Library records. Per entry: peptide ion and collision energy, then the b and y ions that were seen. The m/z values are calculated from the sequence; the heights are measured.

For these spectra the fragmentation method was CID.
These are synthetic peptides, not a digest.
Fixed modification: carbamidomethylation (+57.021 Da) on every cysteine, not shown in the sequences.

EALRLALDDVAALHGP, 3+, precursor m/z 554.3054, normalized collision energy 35
pico 155.579 intens. 2 y3++
pico 173.092 intens. 8 y2+
pico 247.640 intens. 1 y5++
pico 283.158 intens. 5 y6++
pico 292.182 intens. 1 b5++
pico 310.151 intens. 18 y3+
pico 327.700 intens. 2 b6++
pico 332.692 intens. 3 y7++
pico 384.242 intens. 10 b7++
pico 390.206 intens. 4 y8++
pico 423.235 intens. 28 y4+
pico 441.756 intens. 6 b8++
pico 447.719 intens. 6 y9++
pico 470.272 intens. 5 b4+
pico 494.272 intens. 50 y5+
pico 499.269 intens. 16 b9++
pico 504.261 intens. 9 y10++
pico 539.780 intens. 60 y11++
pico 548.803 intens. 1 b10++
pico 565.309 intens. 100 y6+
pico 584.322 intens. 39 b11++
pico 596.322 intens. 5 y12++
pico 619.841 intens. 28 b12++
pico 654.393 intens. 4 b6+
pico 664.378 intens. 7 y7+
pico 676.383 intens. 18 b13++
pico 730.915 intens. 3 y14++
pico 744.912 intens. 48 b14++
pico 767.477 intens. 3 b7+
pico 773.423 intens. 6 b15++
pico 779.405 intens. 5 y8+
pico 882.504 intens. 7 b8+
pico 894.432 intens. 6 y9+
pico 997.531 intens. 7 b9+
pico 1007.516 intens. 2 y10+
pico 1078.553 intens. 2 y11+
pico 1096.600 intens. 1 b10+

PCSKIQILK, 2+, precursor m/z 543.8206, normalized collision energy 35
pico 258.091 intens. 29 b2+
pico 260.197 intens. 15 y2+
pico 345.123 intens. 8 b3+
pico 357.684 intens. 2 b6++
pico 371.763 intens. 2 y6++
pico 373.281 intens. 8 y3+
pico 414.226 intens. 20 b7++
pico 415.279 intens. 4 y7++
pico 470.768 intens. 20 b8++
pico 473.218 intens. 12 b4+
pico 495.294 intens. 77 y8++
pico 501.340 intens. 16 y4+
pico 586.302 intens. 9 b5+
pico 614.424 intens. 24 y5+
pico 714.360 intens. 13 b6+
pico 742.519 intens. 18 y6+
pico 827.444 intens. 35 b7+
pico 829.551 intens. 100 y7+
pico 940.528 intens. 43 b8+
pico 989.581 intens. 19 y8+

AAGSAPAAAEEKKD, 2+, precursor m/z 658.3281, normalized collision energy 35
pico 262.140 intens. 6 y2+
pico 287.135 intens. 2 b4+
pico 358.172 intens. 9 b5+
pico 390.235 intens. 8 y3+
pico 479.746 intens. 14 y9++
pico 515.264 intens. 10 y10++
pico 519.277 intens. 5 y4+
pico 526.262 intens. 3 b7+
pico 558.780 intens. 6 y11++
pico 587.291 intens. 47 y12++
pico 591.809 intens. 12 b13++
pico 597.299 intens. 2 b8+
pico 622.810 intens. 15 y13++
pico 648.320 intens. 5 y5+
pico 719.357 intens. 11 y6+
pico 790.394 intens. 9 y7+
pico 797.379 intens. 4 b10+
pico 861.431 intens. 5 y8+
pico 926.421 intens. 6 b11+
pico 958.484 intens. 100 y9+
pico 1029.521 intens. 9 y10+
pico 1054.516 intens. 7 b12+
pico 1116.553 intens. 1 y11+
pico 1173.575 intens. 5 y12+